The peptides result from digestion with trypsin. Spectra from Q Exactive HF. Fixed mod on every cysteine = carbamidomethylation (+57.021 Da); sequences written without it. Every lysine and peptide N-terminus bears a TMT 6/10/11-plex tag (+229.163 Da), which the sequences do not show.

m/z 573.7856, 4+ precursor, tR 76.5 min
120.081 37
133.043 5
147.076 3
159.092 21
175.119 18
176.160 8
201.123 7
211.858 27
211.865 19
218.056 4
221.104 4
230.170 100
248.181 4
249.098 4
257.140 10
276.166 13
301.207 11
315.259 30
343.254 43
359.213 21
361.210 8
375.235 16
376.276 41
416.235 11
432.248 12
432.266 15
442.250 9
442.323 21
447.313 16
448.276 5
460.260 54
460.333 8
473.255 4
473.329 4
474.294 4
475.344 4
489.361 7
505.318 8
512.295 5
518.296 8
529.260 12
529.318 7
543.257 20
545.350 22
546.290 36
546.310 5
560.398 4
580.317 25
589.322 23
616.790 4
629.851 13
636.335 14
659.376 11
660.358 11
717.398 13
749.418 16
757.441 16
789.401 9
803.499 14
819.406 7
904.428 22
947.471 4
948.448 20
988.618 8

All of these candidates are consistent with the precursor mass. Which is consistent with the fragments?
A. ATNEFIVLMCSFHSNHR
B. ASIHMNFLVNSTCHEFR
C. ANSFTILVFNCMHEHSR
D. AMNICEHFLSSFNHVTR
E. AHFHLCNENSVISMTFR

Option D: AMNICEHFLSSFNHVTR. Counting the matched b and y ions gives 2 for A, 2 for B, 3 for C, 13 for D and 2 for E.

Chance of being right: 99%
Ion assignments: 120.081 is Imm-F | 133.043 is Imm-C(cam) | 175.119 is y1 | 230.170 is tag ion | 276.166 is y2 | 301.207 is b1 | 375.235 is y3 | 432.248 is b2 | 512.295 is y4 | 518.296 is a3 | 529.260 is b3-NH3 | 543.257 is b7^2 | 546.290 is b3 | 616.790 is b8^2 | 659.376 is b4 | 819.406 is b5 | 947.471 is y8 | 948.448 is b6